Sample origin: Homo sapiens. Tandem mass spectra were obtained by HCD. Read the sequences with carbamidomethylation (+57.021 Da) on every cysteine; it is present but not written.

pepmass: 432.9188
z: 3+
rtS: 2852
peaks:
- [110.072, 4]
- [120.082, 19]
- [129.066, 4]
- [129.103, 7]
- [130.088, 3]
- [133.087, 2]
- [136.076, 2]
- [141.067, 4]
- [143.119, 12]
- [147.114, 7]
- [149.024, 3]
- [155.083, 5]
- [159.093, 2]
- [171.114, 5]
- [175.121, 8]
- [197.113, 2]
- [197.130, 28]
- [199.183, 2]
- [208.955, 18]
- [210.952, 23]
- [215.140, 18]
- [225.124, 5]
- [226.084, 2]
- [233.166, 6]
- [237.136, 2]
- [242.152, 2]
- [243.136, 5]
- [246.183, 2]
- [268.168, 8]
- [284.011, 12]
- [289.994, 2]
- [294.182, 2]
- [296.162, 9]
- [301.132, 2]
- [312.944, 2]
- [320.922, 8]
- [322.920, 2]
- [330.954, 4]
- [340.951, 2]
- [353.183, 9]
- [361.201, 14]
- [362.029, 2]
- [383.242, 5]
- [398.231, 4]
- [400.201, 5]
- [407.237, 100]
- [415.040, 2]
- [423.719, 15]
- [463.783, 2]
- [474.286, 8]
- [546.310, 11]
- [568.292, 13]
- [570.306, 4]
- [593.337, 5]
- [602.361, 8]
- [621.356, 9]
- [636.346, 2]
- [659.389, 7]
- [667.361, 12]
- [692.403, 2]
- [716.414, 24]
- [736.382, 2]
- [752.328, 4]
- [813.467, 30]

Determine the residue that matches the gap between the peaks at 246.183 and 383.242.
The interval measures 137.059 and matches histidine (H), residue mass 137.059.

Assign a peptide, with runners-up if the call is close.
ELAGLPGLYHVK
Conf.: almost certain

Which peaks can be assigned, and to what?
y1 147.11, y2 246.18, y3 383.24, y4 546.31, y5 659.39, y6 716.41, y7 813.47, y7^2 407.24, y8^2 463.78, b2 243.14, y1-H2O 129.10, y1-NH3 130.09, b2-H2O 225.12, b3-H2O 296.16, b4-H2O 353.18, a2 215.14, int AG 129.07, int GL-CO 143.12, int PG 155.08, int GL 171.11, int HV 237.14, int LAG 242.15, int GLP 268.17, int YH 301.13, int YHV 400.20, int PGLYH 568.29, int PGLYHV 667.36, imm H 110.07, imm Y 136.08